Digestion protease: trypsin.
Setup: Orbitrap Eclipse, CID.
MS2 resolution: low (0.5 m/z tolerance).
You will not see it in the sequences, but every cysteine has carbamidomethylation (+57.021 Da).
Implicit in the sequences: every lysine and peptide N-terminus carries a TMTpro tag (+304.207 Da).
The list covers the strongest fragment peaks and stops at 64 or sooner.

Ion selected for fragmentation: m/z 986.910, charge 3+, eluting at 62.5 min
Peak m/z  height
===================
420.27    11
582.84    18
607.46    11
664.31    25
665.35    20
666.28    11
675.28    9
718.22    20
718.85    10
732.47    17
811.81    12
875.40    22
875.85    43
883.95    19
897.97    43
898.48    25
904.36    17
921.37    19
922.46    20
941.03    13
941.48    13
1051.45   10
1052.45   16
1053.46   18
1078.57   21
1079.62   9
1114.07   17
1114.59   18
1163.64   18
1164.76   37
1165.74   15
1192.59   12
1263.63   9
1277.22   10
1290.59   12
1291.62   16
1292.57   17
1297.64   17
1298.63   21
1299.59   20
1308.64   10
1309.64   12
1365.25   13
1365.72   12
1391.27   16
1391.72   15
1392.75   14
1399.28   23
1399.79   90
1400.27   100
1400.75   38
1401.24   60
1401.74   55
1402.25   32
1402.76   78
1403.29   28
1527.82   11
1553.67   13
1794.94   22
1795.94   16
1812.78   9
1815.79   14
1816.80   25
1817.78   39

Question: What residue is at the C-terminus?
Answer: Lysine (K)

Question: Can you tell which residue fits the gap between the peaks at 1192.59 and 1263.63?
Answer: For a gap of 71.04, the match is alanine (A), with residue mass 71.04.

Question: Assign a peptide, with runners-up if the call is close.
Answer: TNLVKPGLTYANPASTDRK, probability 99%

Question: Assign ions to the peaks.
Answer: 582.84 [b5^2]; 607.46 [y2]; 732.47 [b4]; 883.95 [b11^2]; 897.97 [y14^2]; 941.03 [b12^2]; 1078.57 [y7]; 1079.62 [y7 M+1]; 1114.59 [y15^2]; 1163.64 [y16^2]; 1164.76 [b5]; 1165.74 [b5 M+1]; 1192.59 [y8]; 1263.63 [y9]; 1277.22 [y18^2]; 1527.82 [y11]; 1794.94 [y14]; 1795.94 [y14 M+1]

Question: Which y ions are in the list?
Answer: y2, y7, y8, y9, y11, y14, y15, y16 and y18.

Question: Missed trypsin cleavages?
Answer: 1, namely after R18.

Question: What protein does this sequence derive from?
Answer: Putative secreted solute-binding protein (KY5_6176, A0A291QI87), residues 237 to 255.